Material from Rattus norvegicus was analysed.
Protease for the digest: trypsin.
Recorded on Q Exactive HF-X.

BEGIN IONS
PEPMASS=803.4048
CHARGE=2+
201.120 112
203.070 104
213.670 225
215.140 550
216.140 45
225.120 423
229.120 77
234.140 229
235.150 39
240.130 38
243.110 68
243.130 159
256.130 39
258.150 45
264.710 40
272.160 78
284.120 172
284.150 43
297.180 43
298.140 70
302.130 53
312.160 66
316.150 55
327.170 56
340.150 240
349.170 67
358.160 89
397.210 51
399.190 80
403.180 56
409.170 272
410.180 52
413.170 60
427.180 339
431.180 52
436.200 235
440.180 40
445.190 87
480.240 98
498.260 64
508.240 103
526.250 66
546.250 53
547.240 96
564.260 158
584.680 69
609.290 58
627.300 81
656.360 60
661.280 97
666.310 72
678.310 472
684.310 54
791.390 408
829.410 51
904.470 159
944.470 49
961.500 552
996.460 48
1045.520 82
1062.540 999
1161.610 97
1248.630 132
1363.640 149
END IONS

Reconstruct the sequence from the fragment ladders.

The precursor at m/z 803.4048, charge 2+, has a neutral mass of 1604.795 Da.

y ions in order from the C-terminus, measured from water plus a proton (19.018):
y(n) 349.170: +330.152 = a gap (residues unknown)
y(n) 436.200: +87.030 = S
y(n) 564.260: +128.060 = Q
y(n) 678.310: +114.050 = N
y(n) 791.390: +113.080 = L/I
y(n) 904.470: +113.080 = L/I
y(n) 961.500: +57.030 = G
y(n) 1062.540: +101.040 = T
y(n) 1161.610: +99.070 = V
y(n) 1248.630: +87.020 = S
From the last y ion to the whole peptide (MH+): 357.17 = a gap (residues unknown)

b series from the N-terminal end, starting value H+ (1.007):
b2 243.130: +242.123 = maybe E + L/I, or K + N; order not shown
b3 358.160: +115.030 = D
b4 445.190: +87.030 = S

Together the steps give {242.123}DSVTGLLNQS{330.152}, with each open stretch written as its mass. L = Leu or Ile.

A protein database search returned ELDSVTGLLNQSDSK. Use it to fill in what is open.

- EL: calculated 242.127, observed 242.123
- DSK: calculated 330.154, observed 330.152
Peptide mass: 1604.789 Da (calculated).

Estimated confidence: near certain
Annotation:
349.17  y(3)
436.20  y(4)
564.26  y(5)
678.31  y(6)
791.39  y(7)
904.47  y(8)
961.50  y(9)
1062.54  y(10)
1161.61  y(11)
1248.63  y(12)
243.13  b(2)
358.16  b(3)
445.19  b(4)
546.25  y(5)-H2O
547.24  y(5)-NH3
661.28  y(6)-NH3
944.47  y(9)-NH3
1045.52  y(10)-NH3
225.12  b(2)-H2O
340.15  b(3)-H2O
427.18  b(4)-H2O
526.25  b(5)-H2O
627.30  b(6)-H2O
684.31  b(7)-H2O
215.14  a(2)
243.11  int. NQ
272.16  int. TGL
298.14  int. LDS-H2O
316.15  int. LDS
403.18  int. DSVT